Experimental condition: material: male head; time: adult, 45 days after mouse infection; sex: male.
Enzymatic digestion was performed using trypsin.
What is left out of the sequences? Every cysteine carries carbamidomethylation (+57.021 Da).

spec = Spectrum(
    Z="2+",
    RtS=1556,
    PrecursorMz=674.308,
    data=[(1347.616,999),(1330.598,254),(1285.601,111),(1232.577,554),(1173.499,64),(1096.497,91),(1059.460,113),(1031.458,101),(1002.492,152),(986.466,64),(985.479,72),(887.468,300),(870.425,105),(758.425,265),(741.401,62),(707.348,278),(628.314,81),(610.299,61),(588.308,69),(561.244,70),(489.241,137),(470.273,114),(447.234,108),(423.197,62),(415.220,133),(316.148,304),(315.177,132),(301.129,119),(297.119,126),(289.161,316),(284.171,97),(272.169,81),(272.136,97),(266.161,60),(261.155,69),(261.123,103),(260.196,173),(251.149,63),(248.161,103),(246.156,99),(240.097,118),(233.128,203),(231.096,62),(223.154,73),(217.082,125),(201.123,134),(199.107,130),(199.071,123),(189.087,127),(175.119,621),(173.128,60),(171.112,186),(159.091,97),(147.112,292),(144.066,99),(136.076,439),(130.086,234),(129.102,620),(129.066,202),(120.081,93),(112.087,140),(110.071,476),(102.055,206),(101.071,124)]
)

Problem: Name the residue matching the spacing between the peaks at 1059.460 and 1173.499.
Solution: The observed gap, 114.039, agrees with the residue mass of asparagine (N), 114.043.

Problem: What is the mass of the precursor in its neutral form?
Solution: With 1.00728 as the proton mass, (m/z − 1.00728) × 2 = 1346.601 Da.

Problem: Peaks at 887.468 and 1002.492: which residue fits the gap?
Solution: They sit 115.024 apart, and that matches aspartate (D) (residue mass 115.027).

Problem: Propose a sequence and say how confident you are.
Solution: DTEDELRAENR
Estimated probability: 99%
Lower-ranked matches: none

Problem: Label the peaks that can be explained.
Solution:
mz,ion
175.12,y1
289.16,y2
489.24,y4
758.43,y6
887.47,y7
1002.49,y8
1232.58,y10
217.08,b2
1059.46,b9
1173.50,b10
272.14,y2-NH3
628.31,y5-NH3
741.40,y6-NH3
199.07,b2-H2O
189.09,a2
1031.46,a9
1347.62,precursor
470.27,internal ELRA
102.06,imm(E)
112.09,imm(R-NH3)

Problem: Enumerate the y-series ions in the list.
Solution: y1, y2, y4, y6, y7, y8 and y10.

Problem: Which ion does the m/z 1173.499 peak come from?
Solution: For m/z 1173.499, the assignment is b10: the first 10 residues (DTEDELRAEN), charge 1+.

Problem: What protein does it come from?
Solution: Putative p30 dbc protein (G4VSY1), residues 773 to 783.

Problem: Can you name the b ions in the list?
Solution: b2, b9 and b10.